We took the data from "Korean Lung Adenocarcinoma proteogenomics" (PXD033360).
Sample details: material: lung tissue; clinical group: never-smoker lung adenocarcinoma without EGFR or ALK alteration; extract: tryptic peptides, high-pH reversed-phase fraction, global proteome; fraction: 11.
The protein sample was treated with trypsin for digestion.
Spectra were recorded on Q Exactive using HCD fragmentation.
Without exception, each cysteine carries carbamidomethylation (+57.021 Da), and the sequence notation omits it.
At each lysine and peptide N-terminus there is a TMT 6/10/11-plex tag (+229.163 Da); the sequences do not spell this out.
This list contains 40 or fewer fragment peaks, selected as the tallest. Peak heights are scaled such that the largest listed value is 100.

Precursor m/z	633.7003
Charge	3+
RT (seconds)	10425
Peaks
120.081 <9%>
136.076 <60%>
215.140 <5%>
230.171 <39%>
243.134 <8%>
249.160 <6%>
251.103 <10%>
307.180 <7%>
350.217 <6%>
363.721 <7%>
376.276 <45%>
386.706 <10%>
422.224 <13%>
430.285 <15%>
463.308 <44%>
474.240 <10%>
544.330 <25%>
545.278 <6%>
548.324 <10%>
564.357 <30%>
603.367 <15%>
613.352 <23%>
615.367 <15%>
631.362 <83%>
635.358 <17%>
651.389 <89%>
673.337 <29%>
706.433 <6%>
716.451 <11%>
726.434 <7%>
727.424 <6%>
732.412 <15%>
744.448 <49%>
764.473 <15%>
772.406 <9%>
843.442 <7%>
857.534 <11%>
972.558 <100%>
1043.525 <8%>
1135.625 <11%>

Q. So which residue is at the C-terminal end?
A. The residue is lysine (K).

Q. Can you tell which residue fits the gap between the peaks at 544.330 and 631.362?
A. Measured gap 87.032 versus residue mass 87.032: a match to serine (S).

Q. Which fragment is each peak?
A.
- 376.276: y1 +K
- 463.308: y2 +S
- 564.357: y3 +T
- 651.389: y4 +S
- 764.473: y5 +I
- 430.285: b2 +SI
- 544.330: b3 +N
- 631.362: b4 +S
- 744.448: b5 +I
- 857.534: b6 +L
- 972.558: b7 +D
- 1135.625: b8 +Y
- 613.352: b4-H2O
- 726.434: b5-H2O
- 727.424: b5-NH3
- 603.367: a4
- 716.451: a5
- 136.076: Y immonium
- 230.171: cleaved tag

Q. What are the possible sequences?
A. SINSILDYISTSK
Estimated probability: 99%
Next best: none found
Another precursor seems to contribute: EDAQVAAEILEIADTPSGDK [z=4] - b2 474.240, b3 545.278, y3 548.324, y4 635.358, b4 673.337, y5 732.412, b5 772.406, b6 843.442, b8 1043.525